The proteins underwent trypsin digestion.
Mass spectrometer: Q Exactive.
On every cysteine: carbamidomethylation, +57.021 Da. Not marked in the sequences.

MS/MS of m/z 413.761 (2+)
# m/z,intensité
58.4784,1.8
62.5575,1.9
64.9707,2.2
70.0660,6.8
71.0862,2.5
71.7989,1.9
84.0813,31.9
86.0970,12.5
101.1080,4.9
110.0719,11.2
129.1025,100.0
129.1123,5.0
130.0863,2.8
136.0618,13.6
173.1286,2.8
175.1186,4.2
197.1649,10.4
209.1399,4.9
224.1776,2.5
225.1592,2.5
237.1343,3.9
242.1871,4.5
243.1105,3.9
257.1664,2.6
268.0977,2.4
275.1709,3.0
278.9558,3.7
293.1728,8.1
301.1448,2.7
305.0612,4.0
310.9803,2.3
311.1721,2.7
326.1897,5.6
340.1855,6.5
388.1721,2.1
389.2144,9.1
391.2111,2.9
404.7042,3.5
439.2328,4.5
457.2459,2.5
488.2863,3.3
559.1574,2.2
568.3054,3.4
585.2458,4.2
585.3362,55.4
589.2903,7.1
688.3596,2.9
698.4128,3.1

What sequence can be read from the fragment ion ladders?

The precursor appears at m/z 413.761 with charge 2+; its neutral mass is 825.507 Da.

From a start of water plus a proton (19.018), the y ions read from the C-terminal end:
y2 275.1709: +256.1531 = possibly K + Q (order not shown)
y3 389.2144: +114.0435 = N
y4 488.2863: +99.0719 = V
y5 585.3362: +97.0499 = P
y6 698.4128: +113.0766 = L/I
Whole peptide (MH+) minus the last y ion: 128.10 = K

Putting the steps together: KLPVN[256.1531 Da]. This is not a full sequence. L is written for L/I.

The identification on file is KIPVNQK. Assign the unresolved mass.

Gap 256.1531 -> QK (256.154)
The whole peptide comes to 825.507 Da, against 825.507 measured.

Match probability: 99%
Annotation: 275.1709 [y2], 389.2144 [y3], 488.2863 [y4], 585.3362 [y5], 293.1728 [y5²⁺], 698.4128 [y6], 242.1871 [b2], 129.1025 [y1-H2O], 130.0863 [y1-NH3], 568.3054 [y5-NH3], 224.1776 [b2-H2O], 225.1592 [b2-NH3], 101.1080 [a1], 311.1721 [int. PVN], 439.2328 [int. PVNQ], 70.0660 [immonium P], 84.0813 [immonium K-NH3], 86.0970 [immonium L/I]